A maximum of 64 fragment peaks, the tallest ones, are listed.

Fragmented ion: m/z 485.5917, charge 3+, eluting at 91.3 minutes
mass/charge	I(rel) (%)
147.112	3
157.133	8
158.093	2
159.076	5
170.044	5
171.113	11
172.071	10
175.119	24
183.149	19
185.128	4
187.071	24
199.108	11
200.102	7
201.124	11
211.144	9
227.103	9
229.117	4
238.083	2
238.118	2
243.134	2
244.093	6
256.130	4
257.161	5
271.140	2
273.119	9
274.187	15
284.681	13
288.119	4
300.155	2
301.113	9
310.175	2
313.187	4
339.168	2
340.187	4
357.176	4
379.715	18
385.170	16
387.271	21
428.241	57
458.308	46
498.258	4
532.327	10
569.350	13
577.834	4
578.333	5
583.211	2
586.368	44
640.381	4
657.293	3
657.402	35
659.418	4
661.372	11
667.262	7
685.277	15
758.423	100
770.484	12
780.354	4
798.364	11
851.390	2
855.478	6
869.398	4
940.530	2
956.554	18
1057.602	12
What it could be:
1. GGGEPTGELAQALVR 50%
2. GGGEPTGELAQAIVR 50%
Leucine and isoleucine cannot be told apart here.
Precursor neutral mass: 1453.753 Da
Annotation under the best match: 157.133 = int. LA-CO | 158.093 = y1-NH3+ | 159.076 = int. TG | 171.113 = int. PT-CO | 172.071 = b3+ | 175.119 = y1+ | 185.128 = int. LA | 187.071 = int. GE | 199.108 = int. PT | 200.102 = int. AQ | 227.103 = int. EP | 238.118 = int. PTG-H2O | 243.134 = int. EL | 244.093 = int. GGE | 256.130 = int. PTG | 257.161 = y2-NH3+ | 271.140 = int. AQA | 273.119 = a4+ | 274.187 = y2+ | 288.119 = int. TGE | 300.155 = int. GEL | 301.113 = b4+ | 313.187 = int. LAQ | 385.170 = int. GEPT | 387.271 = y3+ | 458.308 = y4+ | 498.258 = int. PTGEL | 577.834 = y11++ | 578.333 = y11++ 13C | 586.368 = y5+ | 640.381 = y6-NH3+ | 657.402 = y6+ | 667.262 = b8-H2O+ | 685.277 = b8+ | 770.484 = y7+ | 780.354 = b9-H2O+ | 798.364 = b9+ | 851.390 = b10-H2O+ | 869.398 = b10+ | 956.554 = y9+ | 1057.602 = y10+
Apparently also in the isolation window: IPPEILMR (2+, m/z 484.78): 211.144 = b2+ | 532.327 = y4+ | 661.372 = y5+ | 758.423 = y6+ | 855.478 = y7+

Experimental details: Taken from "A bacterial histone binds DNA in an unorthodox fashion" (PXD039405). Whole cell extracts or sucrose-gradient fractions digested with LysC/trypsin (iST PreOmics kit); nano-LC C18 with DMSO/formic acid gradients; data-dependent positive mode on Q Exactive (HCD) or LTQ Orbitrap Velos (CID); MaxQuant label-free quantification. Sample details: organism: Bdellovibrio bacteriovorus; material: cells; extract: whole cell extract; method: Q Exactive, HCD, 120 min gradient. The digestion used trypsin. Frag. method: HCD.